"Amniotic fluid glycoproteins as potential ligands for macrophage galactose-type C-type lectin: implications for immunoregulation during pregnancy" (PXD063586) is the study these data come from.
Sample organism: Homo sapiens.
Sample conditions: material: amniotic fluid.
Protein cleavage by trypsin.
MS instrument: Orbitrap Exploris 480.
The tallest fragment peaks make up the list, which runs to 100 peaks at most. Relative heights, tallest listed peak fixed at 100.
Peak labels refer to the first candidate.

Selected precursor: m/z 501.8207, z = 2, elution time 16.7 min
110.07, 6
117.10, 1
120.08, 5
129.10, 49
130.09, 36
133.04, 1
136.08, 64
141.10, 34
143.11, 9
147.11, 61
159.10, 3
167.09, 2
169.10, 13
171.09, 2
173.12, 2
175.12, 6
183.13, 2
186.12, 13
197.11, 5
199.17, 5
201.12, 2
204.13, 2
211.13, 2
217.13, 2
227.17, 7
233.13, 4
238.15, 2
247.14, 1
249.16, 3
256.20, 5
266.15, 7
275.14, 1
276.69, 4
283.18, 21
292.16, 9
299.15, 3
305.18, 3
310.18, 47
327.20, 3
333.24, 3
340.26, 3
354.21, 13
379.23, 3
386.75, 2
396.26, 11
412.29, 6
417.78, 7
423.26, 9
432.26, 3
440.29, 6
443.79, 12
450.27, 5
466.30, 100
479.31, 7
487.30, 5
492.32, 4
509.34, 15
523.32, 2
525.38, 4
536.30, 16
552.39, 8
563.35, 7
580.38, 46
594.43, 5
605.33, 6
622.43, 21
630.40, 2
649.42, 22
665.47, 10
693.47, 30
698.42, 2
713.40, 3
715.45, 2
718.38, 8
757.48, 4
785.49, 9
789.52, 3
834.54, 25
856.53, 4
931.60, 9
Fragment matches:
y1: 147.11
y2: 310.18
y3: 423.26
y5: 649.42
y6: 834.54
y6++: 417.78
y7: 931.60
y7++: 466.30
b2: 169.10
b3: 354.21
b5: 580.38
b6: 693.47
b7: 856.53
y1-H2O: 129.10
y1-NH3: 130.09
b4-NH3: 450.27
b5-NH3: 563.35
a2: 141.10
a5: 552.39
a6: 665.47
int PK[Carbamidomethyl]: 283.18
int LLI: 340.26
int PK[Carbamidomethyl]L: 396.26
int K[Carbamidomethyl]LL: 412.29
int PK[Carbamidomethyl]LL: 509.34
int K[Carbamidomethyl]LLI: 525.38
int PK[Carbamidomethyl]LLI: 622.43
int PK[Carbamidomethyl]LLIY: 785.49
Imm-Y: 136.08
Suggested sequence: APK[Carbamidomethyl]LLIYK
Match probability: 90%
Also possible: none in contention
Modified residues: carbamidomethylation on K3
Precursor mass error: -0.5 ppm
Matched intensity: 76%
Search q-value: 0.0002
Source protein: Immunoglobulin kappa variable 1-5 (IGKV1-5, P01602)
Location: 65-72
Precursor neutral mass: 1001.627 Da